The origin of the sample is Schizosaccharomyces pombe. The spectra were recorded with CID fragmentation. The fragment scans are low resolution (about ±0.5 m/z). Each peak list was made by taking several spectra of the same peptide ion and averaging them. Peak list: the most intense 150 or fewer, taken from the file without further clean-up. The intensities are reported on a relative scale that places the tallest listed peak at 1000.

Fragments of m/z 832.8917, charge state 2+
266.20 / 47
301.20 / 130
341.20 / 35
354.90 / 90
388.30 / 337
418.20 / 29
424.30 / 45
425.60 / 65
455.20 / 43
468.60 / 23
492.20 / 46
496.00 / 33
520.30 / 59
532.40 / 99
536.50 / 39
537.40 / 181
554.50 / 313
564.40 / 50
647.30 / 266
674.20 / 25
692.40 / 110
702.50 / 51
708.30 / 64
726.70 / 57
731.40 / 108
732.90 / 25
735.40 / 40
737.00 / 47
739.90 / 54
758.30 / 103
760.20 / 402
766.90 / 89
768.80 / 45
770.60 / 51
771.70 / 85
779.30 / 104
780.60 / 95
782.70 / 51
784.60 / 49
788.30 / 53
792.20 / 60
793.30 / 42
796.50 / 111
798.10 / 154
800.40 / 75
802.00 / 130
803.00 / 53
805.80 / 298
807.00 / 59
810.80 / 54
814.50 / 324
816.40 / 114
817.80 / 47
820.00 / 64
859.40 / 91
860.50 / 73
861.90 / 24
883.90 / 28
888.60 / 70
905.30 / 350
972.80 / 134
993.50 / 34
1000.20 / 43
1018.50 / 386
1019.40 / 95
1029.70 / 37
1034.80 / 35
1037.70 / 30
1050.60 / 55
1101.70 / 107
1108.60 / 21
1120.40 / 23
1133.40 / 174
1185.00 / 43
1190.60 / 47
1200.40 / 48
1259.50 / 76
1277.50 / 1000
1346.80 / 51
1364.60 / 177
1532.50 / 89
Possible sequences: {"VSDYVQNVIDGSSPAN": "99%"}
Formula: C70H109N19O28; Calculated mass: 1663.7689 Da; Bonds covered: 10 of 15; Source protein: Eukaryotic translation initiation factor 3 subunit F (eif3f, O43060); Location: 230-245; Taxon: Schizosaccharomyces pombe; Order not fixed by the main ion series: V1-V5, P14-A15
Identified fragments:
y3+: 301.20
y4+: 388.30
y6+: 532.40
b5+: 564.40
y7+: 647.30
b6-H2O+: 674.20
b6+: 692.40
y8+: 760.20
b7-H2O+: 788.30
y9+: 859.40
b8+: 905.30
b9+: 1018.50
b9+ isotope: 1019.40
y11+: 1101.70
b10+: 1133.40
b11+: 1190.60
b12-H2O+: 1259.50
b12+: 1277.50
b13+: 1364.60
b15+: 1532.50